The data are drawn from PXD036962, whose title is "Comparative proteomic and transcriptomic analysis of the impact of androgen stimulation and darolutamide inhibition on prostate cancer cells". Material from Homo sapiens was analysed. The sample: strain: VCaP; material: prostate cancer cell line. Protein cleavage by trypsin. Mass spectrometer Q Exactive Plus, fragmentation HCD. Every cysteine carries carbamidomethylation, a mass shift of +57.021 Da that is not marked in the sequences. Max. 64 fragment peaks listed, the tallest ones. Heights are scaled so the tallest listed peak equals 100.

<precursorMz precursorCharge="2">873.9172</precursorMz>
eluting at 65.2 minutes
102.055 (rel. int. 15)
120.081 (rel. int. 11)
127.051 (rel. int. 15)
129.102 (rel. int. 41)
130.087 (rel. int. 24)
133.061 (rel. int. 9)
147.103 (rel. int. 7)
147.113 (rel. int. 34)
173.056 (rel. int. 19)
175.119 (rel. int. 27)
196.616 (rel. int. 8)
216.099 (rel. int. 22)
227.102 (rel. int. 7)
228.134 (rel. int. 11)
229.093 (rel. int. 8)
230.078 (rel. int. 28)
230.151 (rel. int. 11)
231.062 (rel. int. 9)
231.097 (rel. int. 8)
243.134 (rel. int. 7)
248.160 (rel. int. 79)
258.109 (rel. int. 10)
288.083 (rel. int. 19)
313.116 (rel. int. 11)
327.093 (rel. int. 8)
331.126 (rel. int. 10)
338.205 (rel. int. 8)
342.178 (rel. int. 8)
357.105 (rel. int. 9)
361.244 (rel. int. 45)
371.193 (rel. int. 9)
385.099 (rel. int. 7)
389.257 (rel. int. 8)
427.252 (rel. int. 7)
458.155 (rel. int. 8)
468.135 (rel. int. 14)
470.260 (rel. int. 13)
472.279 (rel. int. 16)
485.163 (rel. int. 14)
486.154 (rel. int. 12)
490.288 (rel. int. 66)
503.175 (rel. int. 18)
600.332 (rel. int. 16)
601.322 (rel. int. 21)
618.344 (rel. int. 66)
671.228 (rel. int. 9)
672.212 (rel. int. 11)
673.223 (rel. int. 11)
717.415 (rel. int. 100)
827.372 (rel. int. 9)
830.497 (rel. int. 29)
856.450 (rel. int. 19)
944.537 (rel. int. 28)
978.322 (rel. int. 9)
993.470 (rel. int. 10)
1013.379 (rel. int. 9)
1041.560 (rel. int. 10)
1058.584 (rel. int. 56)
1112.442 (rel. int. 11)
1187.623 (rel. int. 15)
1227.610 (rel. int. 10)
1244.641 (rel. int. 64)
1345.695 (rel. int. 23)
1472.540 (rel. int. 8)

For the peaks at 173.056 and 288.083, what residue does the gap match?
The residue matching the gap of 115.027 is aspartate (D), residue mass 115.027.

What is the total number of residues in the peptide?
A total of 16 residues.

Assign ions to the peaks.
147.113: y1 +K
248.160: y2 +T
361.244: y3 +L
490.288: y4 +E
618.344: y5 +Q
717.415: y6 +V
830.497: y7 +I
944.537: y8 +N
1058.584: y9 +N
1187.623: y10 +E
1244.641: y11 +G
1345.695: y12 +T
173.056: b2 +GD
288.083: b3 +D
503.175: b5 +NT
129.102: y1-H2O
130.087: y1-NH3
230.151: y2-H2O
472.279: y4-H2O
600.332: y5-H2O
601.322: y5-NH3
1041.560: y9-NH3
1227.610: y11-NH3
385.099: b4-NH3
485.163: b5-H2O
671.228: b7-H2O
672.212: b7-NH3
1013.379: b10-NH3
1112.442: b11-NH3
216.099: internal-NT
228.134: internal-NI
229.093: internal-NN
230.078: internal-DN
231.062: internal-DD
243.134: internal-EL
258.109: internal-QE
313.116: internal-DNT-H2O
331.126: internal-DNT
342.178: internal-NNI
371.193: internal-QEL
470.260: internal-IVQE
102.055: Imm-E

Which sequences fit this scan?
GDDNTGENNIVQELTK
Assignment confidence: probable
Alternative assignments: -

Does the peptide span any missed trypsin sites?
Missed cleavages: none.

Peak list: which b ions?
b2, b3 and b5.

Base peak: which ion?
Identity of m/z 717.415: y6 - the last 6 residues (VQELTK), charge 1+.

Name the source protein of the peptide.
Arf-GAP with SH3 domain, ANK repeat and PH domain-containing protein 2 (ASAP2, O43150), residues 406 to 421.